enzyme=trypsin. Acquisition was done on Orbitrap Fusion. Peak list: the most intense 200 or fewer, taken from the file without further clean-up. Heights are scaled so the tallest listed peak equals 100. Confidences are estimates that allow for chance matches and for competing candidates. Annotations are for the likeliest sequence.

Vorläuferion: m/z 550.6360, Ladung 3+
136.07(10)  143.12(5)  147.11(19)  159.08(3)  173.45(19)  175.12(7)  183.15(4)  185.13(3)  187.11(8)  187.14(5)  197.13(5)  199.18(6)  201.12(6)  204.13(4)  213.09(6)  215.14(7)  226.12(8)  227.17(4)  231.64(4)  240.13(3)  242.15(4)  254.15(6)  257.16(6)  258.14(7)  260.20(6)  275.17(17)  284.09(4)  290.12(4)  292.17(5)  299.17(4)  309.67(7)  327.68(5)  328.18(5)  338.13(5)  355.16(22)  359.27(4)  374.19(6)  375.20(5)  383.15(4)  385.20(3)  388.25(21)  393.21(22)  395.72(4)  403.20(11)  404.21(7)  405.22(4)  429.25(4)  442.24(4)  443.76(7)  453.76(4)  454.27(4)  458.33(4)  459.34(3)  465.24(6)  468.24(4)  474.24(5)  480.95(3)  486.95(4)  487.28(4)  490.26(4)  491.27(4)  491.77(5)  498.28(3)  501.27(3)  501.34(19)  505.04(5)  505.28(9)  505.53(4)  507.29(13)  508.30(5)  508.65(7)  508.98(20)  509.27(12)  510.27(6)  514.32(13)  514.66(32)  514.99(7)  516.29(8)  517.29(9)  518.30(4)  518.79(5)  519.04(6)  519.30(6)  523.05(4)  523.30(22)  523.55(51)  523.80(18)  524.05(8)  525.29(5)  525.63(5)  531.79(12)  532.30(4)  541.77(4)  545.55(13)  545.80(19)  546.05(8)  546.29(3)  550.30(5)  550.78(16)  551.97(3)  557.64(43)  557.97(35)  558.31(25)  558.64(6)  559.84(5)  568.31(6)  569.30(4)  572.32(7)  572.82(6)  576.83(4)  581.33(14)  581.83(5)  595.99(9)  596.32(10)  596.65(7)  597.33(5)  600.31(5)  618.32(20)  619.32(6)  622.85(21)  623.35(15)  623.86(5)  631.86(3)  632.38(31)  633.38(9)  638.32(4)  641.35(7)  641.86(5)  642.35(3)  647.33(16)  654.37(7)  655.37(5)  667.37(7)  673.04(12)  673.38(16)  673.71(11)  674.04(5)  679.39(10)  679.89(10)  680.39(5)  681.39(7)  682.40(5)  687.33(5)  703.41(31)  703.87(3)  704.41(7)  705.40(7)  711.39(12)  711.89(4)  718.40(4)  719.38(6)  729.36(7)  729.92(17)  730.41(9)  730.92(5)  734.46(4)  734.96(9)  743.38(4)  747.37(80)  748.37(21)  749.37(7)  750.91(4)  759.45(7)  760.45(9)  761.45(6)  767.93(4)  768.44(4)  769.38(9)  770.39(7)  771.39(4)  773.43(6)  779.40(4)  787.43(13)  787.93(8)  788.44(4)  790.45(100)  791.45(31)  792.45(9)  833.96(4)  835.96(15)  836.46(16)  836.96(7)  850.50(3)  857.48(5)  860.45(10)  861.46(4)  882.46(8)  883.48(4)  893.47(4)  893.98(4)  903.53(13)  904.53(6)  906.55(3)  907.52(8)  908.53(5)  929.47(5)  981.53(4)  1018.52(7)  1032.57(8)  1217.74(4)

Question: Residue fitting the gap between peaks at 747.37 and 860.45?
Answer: The spacing comes out at 113.08. That corresponds to leucine or isoleucine (L/I), residue mass 113.08.

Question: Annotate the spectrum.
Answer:
y1+	147.11
y2+	275.17
y3+	388.25
y4+	501.34
y5+	632.38
y6+	703.41
y7+	790.45
y7++	395.72
y8+	903.53
y9+	1032.57
b2+	292.17
b3+	393.21
b4+	490.26
b5+	618.32
b5++	309.67
b6+	747.37
b6++	374.19
b7+	860.45
b8++	474.24
b9+	1018.52
y2-H2O+	257.16
y2-NH3+	258.14
y7-NH3+	773.43
y8-NH3++	443.76
b3-H2O+	375.20
b5-H2O+	600.31
b6-H2O+	729.36
b8-H2O+	929.47
b8-H2O++	465.24
internal-SAM	290.12
internal-PQE	355.16
internal-ISAM	403.20
internal-AMIL	429.25
internal-PQEI	468.24
imm. Y	136.07
b5+ M+1	619.32
y5+ M+1	633.38
y6+ M+1	704.41
b6+ M+1	748.37
b6+ M+2	749.37
y7+ M+1	791.45
y7+ M+2	792.45
b7+ M+1	861.46
y8+ M+1	904.53

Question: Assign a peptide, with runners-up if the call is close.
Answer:
1. KYTPQEISAMILQK | firm

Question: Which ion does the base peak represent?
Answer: m/z: 790.45 | Ion: y7+ | Description: the last 7 residues (SAMILQK), charge 1+